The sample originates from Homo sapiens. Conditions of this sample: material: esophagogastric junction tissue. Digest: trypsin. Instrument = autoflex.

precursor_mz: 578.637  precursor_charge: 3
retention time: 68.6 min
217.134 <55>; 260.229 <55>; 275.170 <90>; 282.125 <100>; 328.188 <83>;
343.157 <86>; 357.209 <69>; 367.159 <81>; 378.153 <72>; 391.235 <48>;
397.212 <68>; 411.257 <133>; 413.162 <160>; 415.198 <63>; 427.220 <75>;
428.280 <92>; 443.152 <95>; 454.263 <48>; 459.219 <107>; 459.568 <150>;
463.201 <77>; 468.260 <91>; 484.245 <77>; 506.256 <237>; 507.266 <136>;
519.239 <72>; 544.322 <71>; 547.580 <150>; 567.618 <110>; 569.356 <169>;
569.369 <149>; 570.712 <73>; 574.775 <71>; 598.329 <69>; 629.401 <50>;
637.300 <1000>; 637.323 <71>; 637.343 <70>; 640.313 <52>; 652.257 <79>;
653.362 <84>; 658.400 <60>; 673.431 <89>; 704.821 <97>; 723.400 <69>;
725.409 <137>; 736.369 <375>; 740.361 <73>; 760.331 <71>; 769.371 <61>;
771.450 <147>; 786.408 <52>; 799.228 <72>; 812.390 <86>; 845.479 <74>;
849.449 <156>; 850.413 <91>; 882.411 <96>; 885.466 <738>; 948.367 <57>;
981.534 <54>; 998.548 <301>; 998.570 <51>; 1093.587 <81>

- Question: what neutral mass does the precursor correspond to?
  M = (m/z − 1.00728) × 3 = 1732.889 Da.

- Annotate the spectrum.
  y3 +MLK 391.235, y4 +N(+0.98) 506.256, y5 +M 637.300, y6 +V 736.369, y7 +L 849.449, b3 +KLD 357.209, b5 +VL 569.369, b8 +SND 885.466, b9 +L 998.548, y10-NH3++ 574.775, b9-NH3 981.534, internal NDL 343.157

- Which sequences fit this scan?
  1) KLDVLSNDLVMN(+0.98)MLK, probability 0.98

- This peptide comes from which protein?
  Fructose-1,6-bisphosphatase 1 (FBP1, P09467), residues 73 to 87.

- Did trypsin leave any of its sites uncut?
  Yes, 1; the enzyme did not cut after K1.

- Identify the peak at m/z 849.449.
  The annotation at m/z 849.449 is y7, which stands for the last 7 residues (LVMNMLK), charge 1+.